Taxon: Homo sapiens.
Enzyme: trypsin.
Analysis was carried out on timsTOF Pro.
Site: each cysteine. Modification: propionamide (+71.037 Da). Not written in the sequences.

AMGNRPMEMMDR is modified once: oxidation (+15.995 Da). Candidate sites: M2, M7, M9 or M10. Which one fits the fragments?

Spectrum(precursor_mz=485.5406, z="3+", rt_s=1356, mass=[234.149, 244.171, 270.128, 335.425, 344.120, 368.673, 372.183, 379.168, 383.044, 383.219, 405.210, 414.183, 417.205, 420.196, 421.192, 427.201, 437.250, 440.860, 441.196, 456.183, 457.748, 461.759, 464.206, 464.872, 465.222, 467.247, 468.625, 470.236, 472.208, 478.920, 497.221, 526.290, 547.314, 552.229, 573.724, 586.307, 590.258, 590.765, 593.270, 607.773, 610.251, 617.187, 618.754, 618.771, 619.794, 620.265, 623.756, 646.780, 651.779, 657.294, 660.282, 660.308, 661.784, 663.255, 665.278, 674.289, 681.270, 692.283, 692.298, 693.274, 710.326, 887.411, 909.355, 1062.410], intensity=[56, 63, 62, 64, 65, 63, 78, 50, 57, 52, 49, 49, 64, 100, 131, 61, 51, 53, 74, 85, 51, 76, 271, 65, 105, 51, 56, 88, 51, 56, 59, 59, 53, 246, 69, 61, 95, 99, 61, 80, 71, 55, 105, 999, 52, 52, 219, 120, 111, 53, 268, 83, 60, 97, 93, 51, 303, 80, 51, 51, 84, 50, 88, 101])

The site of modification is M2; the peptide is AM[+15.9949]GNRPMEMMDR. Fits M2, not M7: y9^2 at 590.258, y10^2 at 618.771 and y7 at 909.355. ion(s): y4 at 552.229, y10^2 at 618.771 and y5 at 681.270 | fits: M2 | does not fit: M9. It is M2, and not M10, that fits y4 at 552.229, y10^2 at 618.771 and y5 at 681.270.

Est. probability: 99%
Fragment matches: {"421.19": "y3", "464.21": "p-CH4SO^3", "552.23": "y4", "590.26": "y9^2", "590.77": "y9^2 iso1", "610.25": "y10-NH3^2", "618.77": "y10^2", "663.26": "y5-H2O", "681.27": "y5", "692.28": "y11^2", "909.36": "y7"}